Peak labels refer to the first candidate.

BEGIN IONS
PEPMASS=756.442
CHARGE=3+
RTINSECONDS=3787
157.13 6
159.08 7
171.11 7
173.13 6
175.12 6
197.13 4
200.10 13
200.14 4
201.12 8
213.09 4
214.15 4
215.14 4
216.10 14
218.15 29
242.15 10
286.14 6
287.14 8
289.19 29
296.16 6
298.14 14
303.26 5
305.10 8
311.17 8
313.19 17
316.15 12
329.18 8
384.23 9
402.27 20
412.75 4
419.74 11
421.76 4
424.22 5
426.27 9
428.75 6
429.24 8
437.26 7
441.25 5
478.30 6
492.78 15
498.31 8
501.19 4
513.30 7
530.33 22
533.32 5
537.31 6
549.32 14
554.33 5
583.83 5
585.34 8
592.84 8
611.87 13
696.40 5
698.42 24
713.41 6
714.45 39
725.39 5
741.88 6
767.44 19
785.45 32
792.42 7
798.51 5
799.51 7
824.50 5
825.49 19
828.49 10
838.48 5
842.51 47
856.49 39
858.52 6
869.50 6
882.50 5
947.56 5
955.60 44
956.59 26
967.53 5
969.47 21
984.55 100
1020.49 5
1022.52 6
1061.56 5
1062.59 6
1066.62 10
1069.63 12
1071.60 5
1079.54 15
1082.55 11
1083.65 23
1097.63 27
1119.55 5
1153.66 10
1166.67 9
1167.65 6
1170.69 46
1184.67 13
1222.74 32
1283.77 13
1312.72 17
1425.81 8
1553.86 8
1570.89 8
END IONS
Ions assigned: 984.55 (b9), 842.51 (y7), 1170.69 (y10), 955.60 (y8), 714.45 (y6), 856.49 (b8), 785.45 (b7), 289.19 (y3), 218.15 (y2), 1097.63 (b10), 698.42 (b6), 1083.65 (y9), 530.33 (y5), 402.27 (y4), 825.49 (y7-NH3), 767.44 (b7-H2O), 1312.72 (b12), 313.19 (int. QK(prop)), 492.78 (b9²⁺), 216.10 (int. SQ), 549.32 (b10²⁺), 298.14 (int. IDS-H2O), 1184.67 (b11), 1283.77 (y11), 200.10 (int. AQ), 316.15 (int. IDS), 1069.63 (a10), 419.74 (b8-H2O²⁺), 1066.62 (y9-NH3), 828.49 (a8), 242.15 (int. QL), 1153.66 (y10-NH3), 384.23 (b7-H2O²⁺), 1166.67 (b11-H2O), 426.27 (int. LQK(prop)), 287.14 (int. SAQ), 311.17 (int. QLS-H2O), 498.31 (b4), 329.18 (int. QLS), 201.12 (y2-NH3), 592.84 (b11²⁺), 429.24 (int. IDSL), 1425.81 (b13), 585.34 (b5), 1553.86 (b14), 159.08 (int. SA), 513.30 (y5-NH3), 713.41 (b13²⁺), 1167.65 (b11-NH3), 428.75 (b8²⁺), 869.50 (b15²⁺), 478.30 (y8²⁺), 583.83 (b11-H2O²⁺), 838.48 (b8-H2O), 554.33 (int. QLQK(prop)), 967.53 (b9-NH3), 421.76 (y7²⁺), 200.14 (y2-H2O), 214.15 (int. QL-CO)
Candidate sequences:
#1 IRIDSLSAQLSQLQK(prop)QLAAK (confidence 0.90)
Mods: propionylation on K15 | Chemical formula: C99H175N29O31 | Calculated monoisotopic mass: 2266.3009 Da | Intensity explained: 75% | Cleavages seen: 15 of 19 | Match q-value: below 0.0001 | Source protein: Prelamin-A/C (LMNA, P02545) | Residues the ladder does not order: I1-D4, A19-K20

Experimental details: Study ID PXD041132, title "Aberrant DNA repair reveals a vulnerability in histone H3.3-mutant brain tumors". Sample organism: Homo sapiens. enzyme=trypsin. Data were collected with HCD fragmentation on Q Exactive HF.